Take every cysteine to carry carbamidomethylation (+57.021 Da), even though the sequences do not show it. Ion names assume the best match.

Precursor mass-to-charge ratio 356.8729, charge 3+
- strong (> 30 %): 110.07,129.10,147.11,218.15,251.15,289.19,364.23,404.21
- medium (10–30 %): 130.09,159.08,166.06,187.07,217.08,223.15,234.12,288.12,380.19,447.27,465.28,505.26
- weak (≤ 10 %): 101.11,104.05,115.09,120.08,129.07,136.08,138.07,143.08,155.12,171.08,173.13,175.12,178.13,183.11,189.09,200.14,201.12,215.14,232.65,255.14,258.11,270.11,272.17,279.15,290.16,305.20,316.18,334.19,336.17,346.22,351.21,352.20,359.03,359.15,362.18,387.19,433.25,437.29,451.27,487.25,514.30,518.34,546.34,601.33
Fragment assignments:
| m/z | ion |
|---|---|
| 147.11 | y1 +K |
| 218.15 | y2 +A |
| 289.19 | y3 +A |
| 404.21 | y4 +D |
| 505.26 | y5 +T |
| 251.15 | b2 +LH |
| 364.23 | b3 +L |
| 465.28 | b4 +T |
| 129.10 | y1-H2O |
| 130.09 | y1-NH3 |
| 200.14 | y2-H2O |
| 201.12 | y2-NH3 |
| 387.19 | y4-NH3 |
| 487.25 | y5-H2O |
| 346.22 | b3-H2O |
| 447.27 | b4-H2O |
| 546.34 | b5-H2O |
| 223.15 | a2 |
| 437.29 | a4 |
| 115.09 | internal AA-CO |
| 143.08 | internal AA |
| 159.08 | internal DA-CO |
| 187.07 | internal DA |
| 189.09 | internal TD-CO |
| 215.14 | internal LT |
| 217.08 | internal TD |
| 258.11 | internal DAA |
| 270.11 | internal TDA-H2O |
| 288.12 | internal TDA |
| 334.19 | internal HLT-H2O |
| 352.20 | internal HLT |
| 359.15 | internal TDAA |
| 451.27 | internal HLTV |
| 101.11 | K immonium |
| 110.07 | H immonium |
Proposed peptide: LHLTVTDAAK
Confidence in the match: confident, 99%
Modifications: none
Chemical formula: C47H81N13O15
Calculated monoisotopic mass: 1067.5975 Da
Share of listed intensity explained: 80%
Cleavages seen: 8 of 9
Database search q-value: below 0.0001
Protein match: Chaperone protein ClpB (clpB, A0AA87TF51)
Residues: 792-801
Precursor neutral mass: 1067.597 Da
Order not fixed by the main ion series: L1-H2

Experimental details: Experimental condition: material: cell pellet. The sample was digested using trypsin. The experiment used Q Exactive as its mass spectrometer.